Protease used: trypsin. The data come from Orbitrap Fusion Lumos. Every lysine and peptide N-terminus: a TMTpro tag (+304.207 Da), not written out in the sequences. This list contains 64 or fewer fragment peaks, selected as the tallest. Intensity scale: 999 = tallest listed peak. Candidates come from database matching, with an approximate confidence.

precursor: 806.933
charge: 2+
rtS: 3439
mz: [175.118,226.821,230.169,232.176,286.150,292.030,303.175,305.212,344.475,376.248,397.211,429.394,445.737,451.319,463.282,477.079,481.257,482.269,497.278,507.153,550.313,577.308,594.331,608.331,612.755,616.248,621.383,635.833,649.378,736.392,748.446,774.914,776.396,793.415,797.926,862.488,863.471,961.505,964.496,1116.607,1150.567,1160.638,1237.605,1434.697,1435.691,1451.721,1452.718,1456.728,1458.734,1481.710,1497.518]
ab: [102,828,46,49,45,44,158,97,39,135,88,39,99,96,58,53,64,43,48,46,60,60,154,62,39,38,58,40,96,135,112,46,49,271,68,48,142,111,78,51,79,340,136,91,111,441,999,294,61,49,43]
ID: ASSVVNTAFEQR [firm, 99%]
Chemical formula: C63[13C]7H114N18[15N]2O23 | Monoisotopic mass: 1611.8541 Da | Matched intensity: 19% | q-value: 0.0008 | Precursor neutral mass: 1611.851 Da
Matched peaks: 175.118: y1, 286.150: y2-NH3, 303.175: y2, 305.212: intact tag, 376.248: b1, 463.282: b2, 550.313: b3, 621.383: a4, 649.378: b4, 748.446: b5, 797.926: parent-H2O(2+), 862.488: b6, 1150.567: y10, 1237.605: y11